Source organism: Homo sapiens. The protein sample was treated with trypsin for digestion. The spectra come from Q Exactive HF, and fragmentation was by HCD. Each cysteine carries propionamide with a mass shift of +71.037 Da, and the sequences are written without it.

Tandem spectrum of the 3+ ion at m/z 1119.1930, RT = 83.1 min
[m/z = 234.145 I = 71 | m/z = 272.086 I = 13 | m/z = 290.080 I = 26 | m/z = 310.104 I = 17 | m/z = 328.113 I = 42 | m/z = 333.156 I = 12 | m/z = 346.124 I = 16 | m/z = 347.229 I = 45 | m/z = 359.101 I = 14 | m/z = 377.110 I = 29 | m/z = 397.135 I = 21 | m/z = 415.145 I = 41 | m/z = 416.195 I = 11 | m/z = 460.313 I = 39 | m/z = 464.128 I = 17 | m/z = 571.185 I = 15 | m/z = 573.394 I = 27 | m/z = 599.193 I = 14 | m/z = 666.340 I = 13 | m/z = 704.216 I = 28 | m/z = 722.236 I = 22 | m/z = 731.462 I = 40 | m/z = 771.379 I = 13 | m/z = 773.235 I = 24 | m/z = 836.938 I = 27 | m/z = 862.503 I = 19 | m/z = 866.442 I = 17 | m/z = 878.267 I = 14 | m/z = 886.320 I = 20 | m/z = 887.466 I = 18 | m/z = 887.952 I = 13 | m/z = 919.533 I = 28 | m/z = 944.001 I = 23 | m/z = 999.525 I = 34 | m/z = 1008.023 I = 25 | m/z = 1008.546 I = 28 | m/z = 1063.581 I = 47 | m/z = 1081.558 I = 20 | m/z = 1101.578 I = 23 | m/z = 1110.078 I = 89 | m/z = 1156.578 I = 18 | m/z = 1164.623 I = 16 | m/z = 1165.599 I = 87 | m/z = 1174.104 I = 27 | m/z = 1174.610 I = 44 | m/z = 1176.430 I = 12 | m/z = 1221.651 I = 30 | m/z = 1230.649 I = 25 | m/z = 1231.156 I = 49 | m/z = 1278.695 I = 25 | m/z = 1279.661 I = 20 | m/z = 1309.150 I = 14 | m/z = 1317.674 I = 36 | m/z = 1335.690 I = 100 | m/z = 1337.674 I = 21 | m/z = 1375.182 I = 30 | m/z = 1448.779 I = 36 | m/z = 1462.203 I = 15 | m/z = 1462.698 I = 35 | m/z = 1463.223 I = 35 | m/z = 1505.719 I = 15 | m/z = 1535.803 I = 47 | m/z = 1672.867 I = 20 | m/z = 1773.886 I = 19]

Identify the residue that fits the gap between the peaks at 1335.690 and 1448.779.
The difference is 113.089, which corresponds to leucine or isoleucine (L/I), residue mass 113.084.

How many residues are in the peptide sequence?
The peptide is 32 residues long.

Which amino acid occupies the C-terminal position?
It is lysine (K).

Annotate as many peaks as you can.
234.145 -> y2 +SK, 347.229 -> y3 +I, 460.313 -> y4 +L, 573.394 -> y5 +L, 731.462 -> y7 +GT, 862.503 -> y8 +M, 919.533 -> y9 +G, 1063.581 -> y11 +GS, 1164.623 -> y12 +T, 1221.651 -> y13 +G, 1335.690 -> y15 +GG, 1448.779 -> y16 +L, 1535.803 -> y17 +S, 1672.867 -> y18 +H, 836.938 -> y18++, 887.466 -> y19++ +T, 944.001 -> y20++ +L, 1008.023 -> y21++ +Q, 1081.558 -> y22++ +F, 1110.078 -> y23++ +G, 1174.104 -> y24++ +Q, 1230.649 -> y25++ +L, 1317.674 -> y26++ +C, 1375.182 -> y27++ +D, 1462.203 -> y28++ +C, 1505.719 -> y29++ +S, 346.124 -> b3 +ESE, 722.236 -> b6 +SCD, 999.525 -> y21-NH3++, 1101.578 -> y23-NH3++, 1165.599 -> y24-NH3++, 1309.150 -> y26-NH3++, 328.113 -> b3-H2O, 415.145 -> b4-H2O, 704.216 -> b6-H2O, 878.267 -> b7-H2O, 1176.430 -> b10-H2O, 290.080 -> internal CD, 333.156 -> internal QGF, 359.101 -> internal SCD-H2O, 377.110 -> internal SCD, 416.195 -> internal CLQ, 464.128 -> internal CDC, 1174.610 -> y24++ iso1, 1231.156 -> y25++ iso1, 1462.698 -> y28++ iso1

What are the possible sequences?
ESESCDCLQGFQLTHSLGGGTGSGMGTLLISK
Reliability: 99%

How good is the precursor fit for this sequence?
The m/z calculates to 1119.1916, so the error is +1.2 ppm.